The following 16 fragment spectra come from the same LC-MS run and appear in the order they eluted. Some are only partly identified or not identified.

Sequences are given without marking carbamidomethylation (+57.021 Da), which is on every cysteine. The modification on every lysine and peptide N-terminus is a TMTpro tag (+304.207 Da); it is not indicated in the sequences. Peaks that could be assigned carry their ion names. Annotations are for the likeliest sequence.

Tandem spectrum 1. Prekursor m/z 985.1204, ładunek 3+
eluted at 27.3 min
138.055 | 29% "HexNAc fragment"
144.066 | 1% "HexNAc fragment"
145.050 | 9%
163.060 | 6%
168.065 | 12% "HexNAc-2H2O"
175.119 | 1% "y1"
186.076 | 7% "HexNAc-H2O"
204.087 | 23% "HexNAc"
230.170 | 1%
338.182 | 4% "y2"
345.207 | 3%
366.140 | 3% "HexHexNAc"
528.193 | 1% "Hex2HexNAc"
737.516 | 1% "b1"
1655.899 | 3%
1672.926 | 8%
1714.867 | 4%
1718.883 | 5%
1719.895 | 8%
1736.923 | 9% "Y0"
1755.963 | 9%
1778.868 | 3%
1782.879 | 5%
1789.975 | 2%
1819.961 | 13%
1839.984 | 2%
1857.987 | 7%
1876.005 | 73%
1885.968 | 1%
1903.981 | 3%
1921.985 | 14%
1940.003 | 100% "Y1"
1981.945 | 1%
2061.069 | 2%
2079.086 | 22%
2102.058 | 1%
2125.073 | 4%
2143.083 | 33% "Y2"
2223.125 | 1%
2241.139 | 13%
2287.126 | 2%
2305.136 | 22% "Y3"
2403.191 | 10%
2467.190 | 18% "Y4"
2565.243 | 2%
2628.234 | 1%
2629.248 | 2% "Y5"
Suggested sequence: KN(HexNAc2Hex5)ASNM(ox)EYR
Posterior probability: 0.90
Modified residues: an N-glycan of composition HexNAc2Hex5 on N2 and oxidation on M6
Theoretical neutral mass: 2952.3401 Da
Intensity explained: 53%
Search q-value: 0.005
Observed mass: 2952.339 Da

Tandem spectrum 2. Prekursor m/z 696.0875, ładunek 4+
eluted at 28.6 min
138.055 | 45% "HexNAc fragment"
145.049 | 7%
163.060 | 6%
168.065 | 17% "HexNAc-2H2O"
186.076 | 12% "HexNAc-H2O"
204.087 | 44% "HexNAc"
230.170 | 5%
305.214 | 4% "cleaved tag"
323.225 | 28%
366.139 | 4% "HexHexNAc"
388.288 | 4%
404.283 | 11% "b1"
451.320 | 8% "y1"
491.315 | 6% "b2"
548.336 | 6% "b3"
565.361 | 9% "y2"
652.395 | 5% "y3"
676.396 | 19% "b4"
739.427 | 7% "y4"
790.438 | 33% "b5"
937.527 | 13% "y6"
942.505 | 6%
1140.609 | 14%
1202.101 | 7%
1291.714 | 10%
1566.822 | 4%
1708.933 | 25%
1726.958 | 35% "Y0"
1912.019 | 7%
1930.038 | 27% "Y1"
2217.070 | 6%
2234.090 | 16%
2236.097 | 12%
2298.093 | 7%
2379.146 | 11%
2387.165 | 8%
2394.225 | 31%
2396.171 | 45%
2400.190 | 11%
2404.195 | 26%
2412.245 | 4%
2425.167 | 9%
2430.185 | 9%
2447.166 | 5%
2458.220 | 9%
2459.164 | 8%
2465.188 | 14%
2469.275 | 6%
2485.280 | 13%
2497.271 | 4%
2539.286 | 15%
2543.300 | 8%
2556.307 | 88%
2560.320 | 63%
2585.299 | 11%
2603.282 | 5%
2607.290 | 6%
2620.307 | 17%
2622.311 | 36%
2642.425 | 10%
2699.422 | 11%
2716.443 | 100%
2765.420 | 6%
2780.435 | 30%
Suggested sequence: VSGQNPTSSN(HexNAc2Hex4)K
Posterior probability: 0.90
Modified residues: an N-glycan of composition HexNAc2Hex4 on N10
Theoretical neutral mass: 2780.3207 Da
Intensity explained: 28%
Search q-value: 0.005
Observed mass: 2780.321 Da

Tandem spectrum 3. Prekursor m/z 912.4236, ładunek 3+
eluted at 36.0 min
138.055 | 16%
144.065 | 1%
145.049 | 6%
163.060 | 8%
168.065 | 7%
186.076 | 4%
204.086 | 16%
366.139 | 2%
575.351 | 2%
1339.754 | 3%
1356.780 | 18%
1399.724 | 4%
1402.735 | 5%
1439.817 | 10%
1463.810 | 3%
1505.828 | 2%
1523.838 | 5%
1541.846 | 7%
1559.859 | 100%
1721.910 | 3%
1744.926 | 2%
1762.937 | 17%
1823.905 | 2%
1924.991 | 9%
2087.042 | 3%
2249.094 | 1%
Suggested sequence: no reliable match
Observed mass: 2734.249 Da

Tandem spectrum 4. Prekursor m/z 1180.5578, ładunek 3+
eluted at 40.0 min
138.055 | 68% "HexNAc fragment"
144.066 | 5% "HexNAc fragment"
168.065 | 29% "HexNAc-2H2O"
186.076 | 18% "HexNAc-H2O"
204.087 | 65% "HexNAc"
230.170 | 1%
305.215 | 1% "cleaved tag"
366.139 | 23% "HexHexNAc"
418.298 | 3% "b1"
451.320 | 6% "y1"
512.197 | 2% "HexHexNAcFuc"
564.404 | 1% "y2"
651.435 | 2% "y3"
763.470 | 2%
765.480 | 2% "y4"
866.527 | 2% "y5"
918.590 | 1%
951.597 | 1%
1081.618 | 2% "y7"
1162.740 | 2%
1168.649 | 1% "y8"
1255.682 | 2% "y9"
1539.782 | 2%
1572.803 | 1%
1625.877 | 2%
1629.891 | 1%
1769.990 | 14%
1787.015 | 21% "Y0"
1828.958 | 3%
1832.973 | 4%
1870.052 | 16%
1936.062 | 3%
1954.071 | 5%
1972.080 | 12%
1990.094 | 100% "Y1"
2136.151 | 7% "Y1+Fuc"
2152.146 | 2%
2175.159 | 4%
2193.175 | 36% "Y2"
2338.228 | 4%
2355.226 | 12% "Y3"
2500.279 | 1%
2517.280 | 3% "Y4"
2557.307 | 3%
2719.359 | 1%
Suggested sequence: LNSSSQTNSLK plus an N-glycan near 1753 Da; its composition is open
Posterior probability: 0.90
Observed mass: 3538.652 Da

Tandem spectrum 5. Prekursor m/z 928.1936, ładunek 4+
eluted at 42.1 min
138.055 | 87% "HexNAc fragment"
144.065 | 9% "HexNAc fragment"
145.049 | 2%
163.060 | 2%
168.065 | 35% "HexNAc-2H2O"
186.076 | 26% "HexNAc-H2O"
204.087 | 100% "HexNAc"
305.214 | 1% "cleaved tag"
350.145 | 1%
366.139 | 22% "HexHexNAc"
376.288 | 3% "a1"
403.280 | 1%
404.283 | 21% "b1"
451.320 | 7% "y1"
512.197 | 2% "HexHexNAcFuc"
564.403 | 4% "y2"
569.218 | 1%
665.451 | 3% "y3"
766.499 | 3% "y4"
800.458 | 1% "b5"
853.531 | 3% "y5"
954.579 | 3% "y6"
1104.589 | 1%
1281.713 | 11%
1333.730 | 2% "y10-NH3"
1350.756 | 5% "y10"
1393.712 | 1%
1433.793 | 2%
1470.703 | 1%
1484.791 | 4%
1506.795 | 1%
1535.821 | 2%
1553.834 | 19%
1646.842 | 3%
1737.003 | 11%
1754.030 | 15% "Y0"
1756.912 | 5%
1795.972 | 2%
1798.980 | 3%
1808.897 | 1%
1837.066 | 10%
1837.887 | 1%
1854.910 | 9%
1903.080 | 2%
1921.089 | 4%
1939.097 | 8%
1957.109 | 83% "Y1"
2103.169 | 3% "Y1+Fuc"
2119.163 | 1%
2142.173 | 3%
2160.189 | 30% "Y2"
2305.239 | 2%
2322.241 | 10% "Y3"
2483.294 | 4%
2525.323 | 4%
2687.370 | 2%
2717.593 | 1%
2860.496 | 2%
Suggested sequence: VPGNQTSTTLK with an N-glycan of about 1956 Da, composition not settled
Posterior probability: 0.90
Observed mass: 3708.745 Da

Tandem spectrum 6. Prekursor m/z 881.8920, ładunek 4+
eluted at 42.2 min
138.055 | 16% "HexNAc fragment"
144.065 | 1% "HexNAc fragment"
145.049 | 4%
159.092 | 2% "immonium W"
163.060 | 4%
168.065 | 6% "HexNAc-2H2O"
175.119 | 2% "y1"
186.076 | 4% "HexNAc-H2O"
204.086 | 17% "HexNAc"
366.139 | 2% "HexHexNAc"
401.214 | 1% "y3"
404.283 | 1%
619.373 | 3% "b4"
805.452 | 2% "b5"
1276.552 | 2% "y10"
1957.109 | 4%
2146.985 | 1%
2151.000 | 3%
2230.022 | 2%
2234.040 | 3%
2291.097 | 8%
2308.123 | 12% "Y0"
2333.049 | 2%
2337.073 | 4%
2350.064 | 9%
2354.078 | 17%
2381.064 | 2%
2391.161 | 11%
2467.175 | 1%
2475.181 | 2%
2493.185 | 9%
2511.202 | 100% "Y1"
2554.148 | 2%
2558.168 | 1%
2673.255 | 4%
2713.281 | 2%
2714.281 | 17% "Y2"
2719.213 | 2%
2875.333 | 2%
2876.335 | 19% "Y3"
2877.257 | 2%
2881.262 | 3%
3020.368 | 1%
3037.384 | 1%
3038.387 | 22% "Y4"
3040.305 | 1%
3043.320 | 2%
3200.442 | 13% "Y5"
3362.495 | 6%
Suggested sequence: GGSLWLN(HexNAc2Hex5)CSTNCPRPER
Posterior probability: 0.90
Modified residues: an N-glycan of composition HexNAc2Hex5 on N7
Theoretical neutral mass: 3523.5402 Da
Intensity explained: 68%
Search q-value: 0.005
Observed mass: 3523.539 Da

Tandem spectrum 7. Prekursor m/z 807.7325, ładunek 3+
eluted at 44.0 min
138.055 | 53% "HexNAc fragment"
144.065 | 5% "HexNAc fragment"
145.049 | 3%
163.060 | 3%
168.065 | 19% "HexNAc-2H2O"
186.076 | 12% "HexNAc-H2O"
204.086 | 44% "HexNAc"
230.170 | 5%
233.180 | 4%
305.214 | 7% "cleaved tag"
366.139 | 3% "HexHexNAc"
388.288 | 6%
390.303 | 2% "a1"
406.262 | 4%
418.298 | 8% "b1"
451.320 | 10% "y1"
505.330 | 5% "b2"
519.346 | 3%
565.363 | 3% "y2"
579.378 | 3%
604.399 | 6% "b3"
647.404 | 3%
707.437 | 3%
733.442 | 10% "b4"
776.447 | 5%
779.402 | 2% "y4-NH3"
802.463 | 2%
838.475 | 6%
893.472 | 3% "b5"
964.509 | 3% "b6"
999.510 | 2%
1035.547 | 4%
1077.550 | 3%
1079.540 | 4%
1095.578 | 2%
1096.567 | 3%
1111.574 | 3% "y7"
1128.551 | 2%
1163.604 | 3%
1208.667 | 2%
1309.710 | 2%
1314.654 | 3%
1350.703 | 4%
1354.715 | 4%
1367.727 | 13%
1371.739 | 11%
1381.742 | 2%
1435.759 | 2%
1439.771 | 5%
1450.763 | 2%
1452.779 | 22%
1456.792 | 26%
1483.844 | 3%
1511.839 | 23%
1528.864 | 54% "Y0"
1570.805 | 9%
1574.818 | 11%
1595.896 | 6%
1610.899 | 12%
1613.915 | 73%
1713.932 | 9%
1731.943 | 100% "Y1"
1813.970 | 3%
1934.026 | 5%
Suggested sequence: LSVECAN(HexNAc2Hex3)K
Posterior probability: 0.90
Modified residues: an N-glycan of composition HexNAc2Hex3 on N7
Theoretical neutral mass: 2420.1748 Da
Intensity explained: 52%
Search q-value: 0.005
Observed mass: 2420.176 Da

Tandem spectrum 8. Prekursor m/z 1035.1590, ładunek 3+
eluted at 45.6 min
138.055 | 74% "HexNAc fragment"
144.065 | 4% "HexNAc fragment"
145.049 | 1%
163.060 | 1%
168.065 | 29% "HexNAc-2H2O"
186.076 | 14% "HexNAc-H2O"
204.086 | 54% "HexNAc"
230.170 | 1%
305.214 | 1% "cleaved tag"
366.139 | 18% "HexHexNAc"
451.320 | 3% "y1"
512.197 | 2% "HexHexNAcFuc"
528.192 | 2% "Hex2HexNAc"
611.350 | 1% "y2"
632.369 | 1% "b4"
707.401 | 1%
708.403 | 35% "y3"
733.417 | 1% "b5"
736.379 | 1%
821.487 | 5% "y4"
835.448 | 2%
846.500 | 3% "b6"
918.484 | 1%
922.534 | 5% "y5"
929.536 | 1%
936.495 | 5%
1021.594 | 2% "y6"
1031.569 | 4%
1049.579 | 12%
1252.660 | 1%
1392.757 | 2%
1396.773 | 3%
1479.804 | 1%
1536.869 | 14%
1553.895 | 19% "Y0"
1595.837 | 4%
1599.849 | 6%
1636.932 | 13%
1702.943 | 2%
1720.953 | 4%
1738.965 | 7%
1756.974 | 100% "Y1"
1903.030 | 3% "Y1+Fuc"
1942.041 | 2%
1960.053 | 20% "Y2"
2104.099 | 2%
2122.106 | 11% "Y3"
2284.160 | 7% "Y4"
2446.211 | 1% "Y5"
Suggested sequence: GGNVTLPCK, glycosylated (about 1550 Da of glycan, composition uncertain)
Posterior probability: 0.90
Observed mass: 3102.455 Da

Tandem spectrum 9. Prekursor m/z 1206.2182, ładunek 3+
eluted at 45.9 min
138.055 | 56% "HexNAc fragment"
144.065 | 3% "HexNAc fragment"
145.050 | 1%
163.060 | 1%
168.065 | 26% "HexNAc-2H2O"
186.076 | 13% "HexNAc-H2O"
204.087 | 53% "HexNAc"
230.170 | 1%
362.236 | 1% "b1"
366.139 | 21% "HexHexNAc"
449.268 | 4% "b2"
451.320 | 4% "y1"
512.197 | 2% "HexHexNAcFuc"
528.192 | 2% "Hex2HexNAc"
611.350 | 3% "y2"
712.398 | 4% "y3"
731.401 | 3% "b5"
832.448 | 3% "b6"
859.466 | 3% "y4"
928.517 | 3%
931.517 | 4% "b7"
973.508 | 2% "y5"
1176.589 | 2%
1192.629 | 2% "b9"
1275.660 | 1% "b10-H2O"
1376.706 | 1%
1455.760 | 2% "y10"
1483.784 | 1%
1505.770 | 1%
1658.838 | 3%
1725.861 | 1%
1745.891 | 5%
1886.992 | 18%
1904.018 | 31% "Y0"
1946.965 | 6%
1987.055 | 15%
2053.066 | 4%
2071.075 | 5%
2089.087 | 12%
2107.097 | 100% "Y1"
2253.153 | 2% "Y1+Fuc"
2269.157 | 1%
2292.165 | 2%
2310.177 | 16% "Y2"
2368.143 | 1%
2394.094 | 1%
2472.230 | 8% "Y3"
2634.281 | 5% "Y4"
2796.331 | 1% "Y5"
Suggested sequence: GSPGQTVNFTCK, glycosylated (about 1712 Da of glycan, composition uncertain), taking the precursor as the M+1 isotope peak
Posterior probability: 0.90
Observed mass: 3615.633 Da

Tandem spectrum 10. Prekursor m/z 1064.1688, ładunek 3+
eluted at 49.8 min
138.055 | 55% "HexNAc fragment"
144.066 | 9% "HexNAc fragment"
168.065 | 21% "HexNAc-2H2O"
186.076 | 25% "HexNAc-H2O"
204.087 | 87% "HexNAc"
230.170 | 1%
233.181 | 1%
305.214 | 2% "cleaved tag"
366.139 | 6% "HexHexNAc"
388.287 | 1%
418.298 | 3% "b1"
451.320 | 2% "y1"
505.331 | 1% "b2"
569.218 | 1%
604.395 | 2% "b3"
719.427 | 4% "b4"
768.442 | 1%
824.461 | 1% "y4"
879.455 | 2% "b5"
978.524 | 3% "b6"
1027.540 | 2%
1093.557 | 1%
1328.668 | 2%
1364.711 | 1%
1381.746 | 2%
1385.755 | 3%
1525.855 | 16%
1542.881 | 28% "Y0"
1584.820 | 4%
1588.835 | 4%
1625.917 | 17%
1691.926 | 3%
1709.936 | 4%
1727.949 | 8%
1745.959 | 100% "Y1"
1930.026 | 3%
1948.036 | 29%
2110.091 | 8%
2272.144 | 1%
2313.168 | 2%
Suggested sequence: LSVDCVNK with an N-glycan of about 1648 Da, composition not settled
Posterior probability: 0.90
Observed mass: 3189.485 Da

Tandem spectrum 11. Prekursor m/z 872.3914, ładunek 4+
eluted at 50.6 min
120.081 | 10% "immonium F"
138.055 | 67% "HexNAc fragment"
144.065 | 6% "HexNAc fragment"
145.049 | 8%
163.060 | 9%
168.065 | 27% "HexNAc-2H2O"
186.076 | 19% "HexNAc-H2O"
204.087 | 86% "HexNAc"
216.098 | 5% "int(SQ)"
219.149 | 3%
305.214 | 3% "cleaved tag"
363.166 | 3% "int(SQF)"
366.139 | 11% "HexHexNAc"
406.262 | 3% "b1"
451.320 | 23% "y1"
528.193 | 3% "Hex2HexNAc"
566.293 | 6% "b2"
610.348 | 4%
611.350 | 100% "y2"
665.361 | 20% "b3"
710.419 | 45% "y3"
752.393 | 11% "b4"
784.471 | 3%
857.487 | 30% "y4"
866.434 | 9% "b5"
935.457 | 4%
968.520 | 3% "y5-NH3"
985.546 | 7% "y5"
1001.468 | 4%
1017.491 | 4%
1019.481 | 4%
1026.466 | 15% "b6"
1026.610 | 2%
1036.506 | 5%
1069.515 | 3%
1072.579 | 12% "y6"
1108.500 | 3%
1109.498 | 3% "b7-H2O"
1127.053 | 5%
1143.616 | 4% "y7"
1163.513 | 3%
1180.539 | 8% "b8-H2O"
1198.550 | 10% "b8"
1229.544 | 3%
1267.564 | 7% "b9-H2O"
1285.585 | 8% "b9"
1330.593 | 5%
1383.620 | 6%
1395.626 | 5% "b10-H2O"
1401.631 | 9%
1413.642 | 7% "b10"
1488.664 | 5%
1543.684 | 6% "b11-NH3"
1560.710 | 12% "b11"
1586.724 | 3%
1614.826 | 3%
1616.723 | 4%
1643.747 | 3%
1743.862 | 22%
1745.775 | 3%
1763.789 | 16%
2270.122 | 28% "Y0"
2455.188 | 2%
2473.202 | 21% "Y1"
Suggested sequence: TCVSN(HexNAc2Hex5)CTASQFVCK
Posterior probability: 0.90
Modified residues: an N-glycan of composition HexNAc2Hex5 on N5
Theoretical neutral mass: 3485.5379 Da
Intensity explained: 81%
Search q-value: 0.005
Observed mass: 3485.536 Da

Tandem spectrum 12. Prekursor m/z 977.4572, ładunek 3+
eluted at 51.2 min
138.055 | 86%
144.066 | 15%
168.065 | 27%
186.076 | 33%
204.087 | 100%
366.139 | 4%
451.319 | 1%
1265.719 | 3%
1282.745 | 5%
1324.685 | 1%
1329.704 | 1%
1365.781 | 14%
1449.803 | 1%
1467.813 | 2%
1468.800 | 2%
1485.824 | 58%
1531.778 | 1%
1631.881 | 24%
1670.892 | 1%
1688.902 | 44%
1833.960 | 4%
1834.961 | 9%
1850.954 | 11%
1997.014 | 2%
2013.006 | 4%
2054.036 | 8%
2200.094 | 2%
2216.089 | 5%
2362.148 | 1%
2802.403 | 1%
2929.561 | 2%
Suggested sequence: no reliable match
Observed mass: 2929.350 Da

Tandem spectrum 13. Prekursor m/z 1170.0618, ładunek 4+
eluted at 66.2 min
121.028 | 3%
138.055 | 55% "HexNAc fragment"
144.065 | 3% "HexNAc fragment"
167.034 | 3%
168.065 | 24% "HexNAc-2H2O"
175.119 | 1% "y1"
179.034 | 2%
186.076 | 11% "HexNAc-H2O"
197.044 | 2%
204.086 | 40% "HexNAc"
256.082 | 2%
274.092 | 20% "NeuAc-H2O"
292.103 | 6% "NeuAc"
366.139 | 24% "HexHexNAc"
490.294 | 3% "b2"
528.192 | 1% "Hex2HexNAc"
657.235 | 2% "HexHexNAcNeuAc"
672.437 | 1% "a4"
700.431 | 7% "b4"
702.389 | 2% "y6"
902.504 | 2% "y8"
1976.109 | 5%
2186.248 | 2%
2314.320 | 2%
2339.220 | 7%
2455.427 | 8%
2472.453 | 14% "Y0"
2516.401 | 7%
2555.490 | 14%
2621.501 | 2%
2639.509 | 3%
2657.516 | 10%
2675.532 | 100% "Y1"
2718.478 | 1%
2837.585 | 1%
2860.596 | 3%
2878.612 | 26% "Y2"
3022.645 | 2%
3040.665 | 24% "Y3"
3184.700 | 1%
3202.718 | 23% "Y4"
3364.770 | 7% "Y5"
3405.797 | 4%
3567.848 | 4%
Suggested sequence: GQPIPNKN(HexNAc4Hex5NeuAc2)LTVQVNSVR
Posterior probability: 0.90
Modified residues: an N-glycan of composition HexNAc4Hex5NeuAc2 on N8
Theoretical neutral mass: 4676.2194 Da
Intensity explained: 82%
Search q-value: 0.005
Observed mass: 4676.218 Da

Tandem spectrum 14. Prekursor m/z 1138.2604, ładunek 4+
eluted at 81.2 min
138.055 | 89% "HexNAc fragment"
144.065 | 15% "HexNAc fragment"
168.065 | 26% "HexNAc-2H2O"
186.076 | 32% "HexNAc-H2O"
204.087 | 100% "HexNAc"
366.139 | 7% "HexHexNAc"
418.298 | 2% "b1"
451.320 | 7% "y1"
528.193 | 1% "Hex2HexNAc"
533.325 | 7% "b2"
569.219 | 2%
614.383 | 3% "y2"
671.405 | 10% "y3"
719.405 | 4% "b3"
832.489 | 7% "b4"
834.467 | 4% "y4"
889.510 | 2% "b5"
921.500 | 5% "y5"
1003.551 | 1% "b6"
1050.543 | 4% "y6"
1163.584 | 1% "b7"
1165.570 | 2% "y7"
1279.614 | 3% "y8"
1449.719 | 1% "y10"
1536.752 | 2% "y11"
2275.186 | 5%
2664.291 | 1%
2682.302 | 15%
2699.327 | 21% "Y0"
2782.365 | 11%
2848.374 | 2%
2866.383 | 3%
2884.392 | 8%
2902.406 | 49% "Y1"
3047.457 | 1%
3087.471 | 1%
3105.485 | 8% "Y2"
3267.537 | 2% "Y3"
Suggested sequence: LDWLGNCSGLNDESYGYK carrying about 1851 Da of N-glycan of unsettled composition
Posterior probability: 0.90
Observed mass: 4549.012 Da

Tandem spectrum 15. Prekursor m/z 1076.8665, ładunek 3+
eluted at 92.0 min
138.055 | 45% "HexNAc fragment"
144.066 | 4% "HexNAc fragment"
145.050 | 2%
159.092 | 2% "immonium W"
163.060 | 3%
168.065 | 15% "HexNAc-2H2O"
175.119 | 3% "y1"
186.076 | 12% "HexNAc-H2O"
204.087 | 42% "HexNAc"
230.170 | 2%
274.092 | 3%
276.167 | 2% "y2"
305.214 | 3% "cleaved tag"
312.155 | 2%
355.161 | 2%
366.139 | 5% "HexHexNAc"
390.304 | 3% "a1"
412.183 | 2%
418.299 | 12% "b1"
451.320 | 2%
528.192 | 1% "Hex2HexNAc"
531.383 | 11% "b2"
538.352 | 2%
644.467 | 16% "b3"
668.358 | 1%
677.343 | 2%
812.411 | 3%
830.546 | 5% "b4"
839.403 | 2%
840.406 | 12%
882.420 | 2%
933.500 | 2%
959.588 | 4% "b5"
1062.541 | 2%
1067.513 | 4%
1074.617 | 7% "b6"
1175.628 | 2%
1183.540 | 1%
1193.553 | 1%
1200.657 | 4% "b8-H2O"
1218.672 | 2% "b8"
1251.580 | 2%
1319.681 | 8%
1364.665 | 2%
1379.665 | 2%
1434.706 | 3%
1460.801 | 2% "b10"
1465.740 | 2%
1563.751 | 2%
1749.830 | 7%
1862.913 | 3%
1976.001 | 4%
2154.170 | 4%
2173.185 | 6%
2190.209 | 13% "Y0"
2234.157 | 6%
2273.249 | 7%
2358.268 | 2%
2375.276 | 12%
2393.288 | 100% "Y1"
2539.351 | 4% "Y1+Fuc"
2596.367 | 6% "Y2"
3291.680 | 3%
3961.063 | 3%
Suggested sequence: ILIWEDGSLEINN(HexNAc2Hex3Fuc1)ITR
Posterior probability: 0.90
Modified residues: an N-glycan of composition HexNAc2Hex3Fuc1 on N13
Theoretical neutral mass: 3227.5768 Da
Intensity explained: 71%
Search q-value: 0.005
Observed mass: 3227.578 Da

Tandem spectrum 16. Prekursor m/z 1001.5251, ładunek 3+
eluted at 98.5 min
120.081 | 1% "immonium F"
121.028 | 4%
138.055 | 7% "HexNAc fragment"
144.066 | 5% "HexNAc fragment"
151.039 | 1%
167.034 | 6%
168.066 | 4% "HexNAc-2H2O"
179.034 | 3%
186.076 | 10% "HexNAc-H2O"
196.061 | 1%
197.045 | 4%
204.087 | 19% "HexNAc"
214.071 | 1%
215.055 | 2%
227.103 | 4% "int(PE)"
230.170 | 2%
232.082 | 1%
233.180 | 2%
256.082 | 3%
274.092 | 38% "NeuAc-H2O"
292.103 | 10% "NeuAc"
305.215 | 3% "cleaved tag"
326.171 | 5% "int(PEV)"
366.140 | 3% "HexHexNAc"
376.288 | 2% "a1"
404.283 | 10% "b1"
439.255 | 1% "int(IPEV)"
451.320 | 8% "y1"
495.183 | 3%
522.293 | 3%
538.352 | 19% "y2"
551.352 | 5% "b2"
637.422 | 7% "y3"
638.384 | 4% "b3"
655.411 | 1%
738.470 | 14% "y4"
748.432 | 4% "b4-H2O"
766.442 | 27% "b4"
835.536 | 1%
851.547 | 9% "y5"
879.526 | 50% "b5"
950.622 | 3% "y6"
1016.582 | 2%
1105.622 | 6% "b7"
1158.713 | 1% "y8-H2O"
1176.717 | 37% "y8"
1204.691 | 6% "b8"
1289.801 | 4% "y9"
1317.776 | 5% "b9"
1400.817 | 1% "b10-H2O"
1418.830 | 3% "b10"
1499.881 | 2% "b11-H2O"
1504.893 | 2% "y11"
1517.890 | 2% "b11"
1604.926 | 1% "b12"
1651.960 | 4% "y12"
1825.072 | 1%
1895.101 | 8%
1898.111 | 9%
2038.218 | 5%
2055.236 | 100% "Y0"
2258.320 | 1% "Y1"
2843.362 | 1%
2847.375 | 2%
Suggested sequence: VFSQIPEVITVSK plus O-linked sugar of composition HexNAc1Hex1NeuAc2 (+947.323 Da), site not determined
Posterior probability: 0.90
Observed mass: 3001.553 Da

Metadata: The sample was taken from Rattus norvegicus. The sample: material: hippocampus; time: aged (70 weeks old at start); tmt mix: ethanol gavage and water gavage rats; fraction: 4. Peptides were produced with trypsin as the protease. Instrument: Q Exactive HF.